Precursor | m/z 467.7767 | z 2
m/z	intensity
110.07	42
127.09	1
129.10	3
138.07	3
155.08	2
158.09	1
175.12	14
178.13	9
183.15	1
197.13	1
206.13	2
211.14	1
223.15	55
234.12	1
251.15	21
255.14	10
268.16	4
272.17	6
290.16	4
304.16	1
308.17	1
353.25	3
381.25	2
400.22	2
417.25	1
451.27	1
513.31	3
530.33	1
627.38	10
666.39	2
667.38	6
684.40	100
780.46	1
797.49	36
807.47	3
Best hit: HIGPLLER
Reliability: high, 99%
Mods: none; Elemental formula: C42H71N13O11; Calculated mass: 933.5396 Da; Mass error: -0.8 ppm; Intensity explained: 87%; Backbone bonds with an ion: 7 of 7; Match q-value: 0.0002; Neutral mass: 933.539 Da; Residues whose order the peaks leave open: none
Explained peaks:
- 175.12: y1+
- 304.16: y2+
- 417.25: y3+
- 530.33: y4+
- 627.38: y5+
- 684.40: y6+
- 797.49: y7+
- 251.15: b2+
- 308.17: b3+
- 158.09: y1-NH3+
- 400.22: y3-NH3+
- 666.39: y6-H2O+
- 667.38: y6-NH3+
- 780.46: y7-NH3+
- 290.16: b3-H2O+
- 223.15: a2+
- 127.09: internal GP-CO
- 155.08: internal GP
- 183.15: internal PL-CO
- 211.14: internal PL
- 268.16: internal IGP
- 381.25: internal IGPL
- 110.07: imm. H

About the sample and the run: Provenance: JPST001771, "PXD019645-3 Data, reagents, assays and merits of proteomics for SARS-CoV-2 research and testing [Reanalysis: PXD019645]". Sample details: material: cells. Enzyme: trypsin. MS used: Orbitrap Fusion Lumos.